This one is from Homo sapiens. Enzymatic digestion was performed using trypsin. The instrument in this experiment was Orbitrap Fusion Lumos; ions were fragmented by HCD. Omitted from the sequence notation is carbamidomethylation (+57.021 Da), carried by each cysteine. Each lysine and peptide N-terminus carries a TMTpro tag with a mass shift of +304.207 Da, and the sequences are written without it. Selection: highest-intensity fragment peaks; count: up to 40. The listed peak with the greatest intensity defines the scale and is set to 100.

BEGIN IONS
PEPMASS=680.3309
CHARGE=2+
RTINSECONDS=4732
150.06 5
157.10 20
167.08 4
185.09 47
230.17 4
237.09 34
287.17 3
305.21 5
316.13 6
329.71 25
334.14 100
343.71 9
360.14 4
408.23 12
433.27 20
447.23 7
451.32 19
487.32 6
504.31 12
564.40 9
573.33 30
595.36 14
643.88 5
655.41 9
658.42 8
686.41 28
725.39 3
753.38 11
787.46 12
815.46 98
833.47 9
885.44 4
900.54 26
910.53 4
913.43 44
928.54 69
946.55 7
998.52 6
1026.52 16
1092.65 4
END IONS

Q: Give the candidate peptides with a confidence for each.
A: QAS[+79.9663]IELPSM
How sure: very high

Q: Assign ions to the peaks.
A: 334.14 y3, 815.46 b5-H3PO4, 928.54 b6-H3PO4, 185.09 int PS, 913.43 b5, 237.09 y2, 573.33 b3-H3PO4, 686.41 b4-H3PO4, 433.27 b1, 157.10 int PS-CO, 1026.52 b6, 504.31 b2, 447.23 y4, 998.52 a6, 316.13 y3-H2O, 305.21 tag ion, 150.06 y1, 885.44 a5, 167.08 int PS-H2O

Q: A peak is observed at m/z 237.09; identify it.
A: The ion observed at m/z 237.09 is y2. It represents the last 2 residues (SM), charge 1+.

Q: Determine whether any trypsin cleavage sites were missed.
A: No site was missed.

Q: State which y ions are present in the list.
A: y1, y2, y3 and y4.

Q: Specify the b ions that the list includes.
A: b1, b2, b5 and b6.